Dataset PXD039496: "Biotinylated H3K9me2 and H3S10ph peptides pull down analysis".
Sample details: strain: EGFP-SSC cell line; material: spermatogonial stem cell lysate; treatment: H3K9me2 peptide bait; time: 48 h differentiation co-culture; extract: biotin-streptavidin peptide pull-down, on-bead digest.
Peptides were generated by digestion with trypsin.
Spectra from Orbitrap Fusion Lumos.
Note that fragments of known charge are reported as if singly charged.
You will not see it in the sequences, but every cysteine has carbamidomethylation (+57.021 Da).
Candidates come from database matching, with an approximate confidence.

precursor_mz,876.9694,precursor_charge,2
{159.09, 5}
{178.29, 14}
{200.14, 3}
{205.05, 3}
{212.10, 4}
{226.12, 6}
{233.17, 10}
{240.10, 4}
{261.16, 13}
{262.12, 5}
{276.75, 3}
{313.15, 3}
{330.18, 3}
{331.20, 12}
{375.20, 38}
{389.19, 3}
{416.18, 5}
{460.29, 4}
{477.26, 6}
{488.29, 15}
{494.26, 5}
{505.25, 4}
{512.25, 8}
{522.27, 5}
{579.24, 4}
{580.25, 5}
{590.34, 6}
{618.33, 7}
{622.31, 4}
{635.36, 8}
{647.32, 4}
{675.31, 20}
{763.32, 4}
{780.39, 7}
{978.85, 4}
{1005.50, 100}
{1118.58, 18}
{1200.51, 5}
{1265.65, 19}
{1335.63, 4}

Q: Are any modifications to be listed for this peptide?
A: Negative.

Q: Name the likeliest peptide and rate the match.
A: {"IFNLFIPQSAQYPSK": "confident, 99%"}

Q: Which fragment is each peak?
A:
| m/z | ion |
|---|---|
| 331.20 | y3 |
| 494.26 | y4 |
| 780.39 | y7 |
| 1005.50 | y9 |
| 1118.58 | y10 |
| 1265.65 | y11 |
| 261.16 | b2 |
| 375.20 | b3 |
| 488.29 | b4 |
| 635.36 | b5 |
| 618.33 | b5-NH3 |
| 233.17 | a2 |
| 460.29 | a4 |
| 226.12 | int. PQ |
| 262.12 | int. FN |
| 313.15 | int. PQS |
| 512.25 | int. PQSAQ |
| 675.31 | int. PQSAQY |

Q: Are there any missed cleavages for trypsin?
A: Zero.

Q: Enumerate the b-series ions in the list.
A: b2, b3, b4 and b5.

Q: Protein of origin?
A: NACHT, LRR and PYD domains-containing protein 4C (Nlrp4c, Q3TKR3), residues 375 to 389; it is shared, with other genes numbering 1.